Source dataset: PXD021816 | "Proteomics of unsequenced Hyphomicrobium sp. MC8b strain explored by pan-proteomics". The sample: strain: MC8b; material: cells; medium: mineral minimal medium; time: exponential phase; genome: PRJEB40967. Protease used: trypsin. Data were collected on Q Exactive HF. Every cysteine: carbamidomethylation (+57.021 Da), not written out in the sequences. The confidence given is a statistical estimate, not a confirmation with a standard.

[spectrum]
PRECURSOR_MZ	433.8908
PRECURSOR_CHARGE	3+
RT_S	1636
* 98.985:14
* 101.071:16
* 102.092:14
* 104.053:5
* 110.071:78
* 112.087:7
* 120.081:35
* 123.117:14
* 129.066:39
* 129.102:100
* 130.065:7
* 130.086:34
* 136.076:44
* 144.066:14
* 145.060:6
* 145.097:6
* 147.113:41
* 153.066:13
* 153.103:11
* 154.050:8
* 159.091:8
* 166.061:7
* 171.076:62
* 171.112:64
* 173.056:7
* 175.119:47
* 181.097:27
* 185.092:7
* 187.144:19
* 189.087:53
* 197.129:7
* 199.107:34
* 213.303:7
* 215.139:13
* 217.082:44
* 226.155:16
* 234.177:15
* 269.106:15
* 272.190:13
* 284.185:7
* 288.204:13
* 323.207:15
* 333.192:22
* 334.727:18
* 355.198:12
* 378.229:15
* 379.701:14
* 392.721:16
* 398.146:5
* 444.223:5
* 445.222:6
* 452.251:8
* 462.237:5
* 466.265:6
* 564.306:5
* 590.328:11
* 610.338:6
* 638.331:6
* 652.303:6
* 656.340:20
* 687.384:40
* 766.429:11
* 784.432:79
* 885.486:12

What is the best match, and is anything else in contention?
1) TDTPTPPKEWK | 99%

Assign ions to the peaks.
[(129.102, "y1-H2O"), (784.432, "y6"), (189.087, "a2"), (217.082, "b2"), (147.113, "y1"), (687.384, "y5"), (130.086, "y1-NH3"), (333.192, "y2"), (392.721, "y6++"), (323.207, "int PPK"), (885.486, "y7"), (355.198, "int PKE"), (590.328, "y4"), (766.429, "y6-H2O"), (452.251, "int PPKE"), (159.091, "imm W"), (638.331, "int PPKEW"), (444.223, "y3-H2O"), (462.237, "y3")]

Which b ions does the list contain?
b2.

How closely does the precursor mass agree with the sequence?
The calculated value is m/z 433.8908, and the resulting error is -0.1 ppm.